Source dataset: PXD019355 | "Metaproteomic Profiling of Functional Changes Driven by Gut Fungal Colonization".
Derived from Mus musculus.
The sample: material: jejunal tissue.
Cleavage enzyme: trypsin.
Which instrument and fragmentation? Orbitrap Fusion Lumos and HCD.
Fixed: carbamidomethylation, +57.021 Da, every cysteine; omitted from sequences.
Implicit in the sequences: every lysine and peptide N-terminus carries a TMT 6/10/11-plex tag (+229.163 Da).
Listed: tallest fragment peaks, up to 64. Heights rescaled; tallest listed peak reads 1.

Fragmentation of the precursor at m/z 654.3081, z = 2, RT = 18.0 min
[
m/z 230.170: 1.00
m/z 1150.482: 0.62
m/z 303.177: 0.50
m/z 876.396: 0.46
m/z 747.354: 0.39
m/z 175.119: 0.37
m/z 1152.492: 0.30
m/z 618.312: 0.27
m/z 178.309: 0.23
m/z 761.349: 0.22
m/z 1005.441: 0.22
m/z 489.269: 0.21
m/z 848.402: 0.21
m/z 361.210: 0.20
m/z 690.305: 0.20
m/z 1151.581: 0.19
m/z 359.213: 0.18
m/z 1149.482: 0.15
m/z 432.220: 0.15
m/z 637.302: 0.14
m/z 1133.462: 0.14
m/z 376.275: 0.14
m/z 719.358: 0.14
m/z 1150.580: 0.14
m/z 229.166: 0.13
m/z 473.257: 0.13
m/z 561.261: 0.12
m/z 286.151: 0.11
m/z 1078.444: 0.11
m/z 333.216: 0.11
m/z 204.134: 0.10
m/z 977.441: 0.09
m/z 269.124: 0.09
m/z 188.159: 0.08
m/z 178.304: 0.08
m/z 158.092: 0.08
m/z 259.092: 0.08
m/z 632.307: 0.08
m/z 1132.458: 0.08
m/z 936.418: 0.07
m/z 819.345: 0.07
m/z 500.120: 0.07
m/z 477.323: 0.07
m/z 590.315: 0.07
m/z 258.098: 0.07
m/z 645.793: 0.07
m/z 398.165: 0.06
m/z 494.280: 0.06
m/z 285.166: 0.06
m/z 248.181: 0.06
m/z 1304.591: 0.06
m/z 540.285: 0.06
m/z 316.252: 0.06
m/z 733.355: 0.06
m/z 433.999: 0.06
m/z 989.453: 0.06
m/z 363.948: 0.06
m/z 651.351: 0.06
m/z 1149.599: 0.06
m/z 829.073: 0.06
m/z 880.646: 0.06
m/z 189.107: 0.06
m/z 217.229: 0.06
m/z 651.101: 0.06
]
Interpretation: MQEEEEQR
ID confidence: almost certain, 99%
PTMs: only the fixed ones
Theoretical neutral mass: 1306.6026 Da
Error: -0.7 ppm
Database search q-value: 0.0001
Precursor neutral mass: 1306.602 Da
Peak identities:
[
m/z 230.170: 1.00 "whole tag"
m/z 1150.482: 0.62 "?"
m/z 303.177: 0.50 "y2"
m/z 876.396: 0.46 "b5"
m/z 747.354: 0.39 "b4"
m/z 175.119: 0.37 "y1"
m/z 1152.492: 0.30 "?"
m/z 618.312: 0.27 "b3"
m/z 178.309: 0.23 "?"
m/z 761.349: 0.22 "?"
m/z 1005.441: 0.22 "b6"
m/z 489.269: 0.21 "b2"
m/z 848.402: 0.21 "a5"
m/z 361.210: 0.20 "b1"
m/z 690.305: 0.20 "y5"
m/z 1151.581: 0.19 "?"
m/z 359.213: 0.18 "?"
m/z 1149.482: 0.15 "?"
m/z 432.220: 0.15 "y3"
m/z 637.302: 0.14 "?"
m/z 1133.462: 0.14 "?"
m/z 376.275: 0.14 "?"
m/z 719.358: 0.14 "a4"
m/z 1150.580: 0.14 "?"
m/z 229.166: 0.13 "?"
m/z 473.257: 0.13 "?"
m/z 561.261: 0.12 "y4"
m/z 286.151: 0.11 "y2-NH3"
m/z 1078.444: 0.11 "?"
m/z 333.216: 0.11 "a1"
m/z 204.134: 0.10 "?"
m/z 977.441: 0.09 "a6"
m/z 269.124: 0.09 "?"
m/z 188.159: 0.08 "?"
m/z 178.304: 0.08 "?"
m/z 158.092: 0.08 "y1-NH3"
m/z 259.092: 0.08 "?"
m/z 632.307: 0.08 "?"
m/z 1132.458: 0.08 "?"
m/z 936.418: 0.07 "?"
m/z 819.345: 0.07 "y6"
m/z 500.120: 0.07 "?"
m/z 477.323: 0.07 "?"
m/z 590.315: 0.07 "a3"
m/z 258.098: 0.07 "?"
m/z 645.793: 0.07 "parent-NH3^2"
m/z 398.165: 0.06 "?"
m/z 494.280: 0.06 "?"
m/z 285.166: 0.06 "y2-H2O"
m/z 248.181: 0.06 "?"
m/z 1304.591: 0.06 "?"
m/z 540.285: 0.06 "?"
m/z 316.252: 0.06 "?"
m/z 733.355: 0.06 "?"
m/z 433.999: 0.06 "?"
m/z 989.453: 0.06 "?"
m/z 363.948: 0.06 "?"
m/z 651.351: 0.06 "?"
m/z 1149.599: 0.06 "?"
m/z 829.073: 0.06 "?"
m/z 880.646: 0.06 "?"
m/z 189.107: 0.06 "?"
m/z 217.229: 0.06 "?"
m/z 651.101: 0.06 "?"
]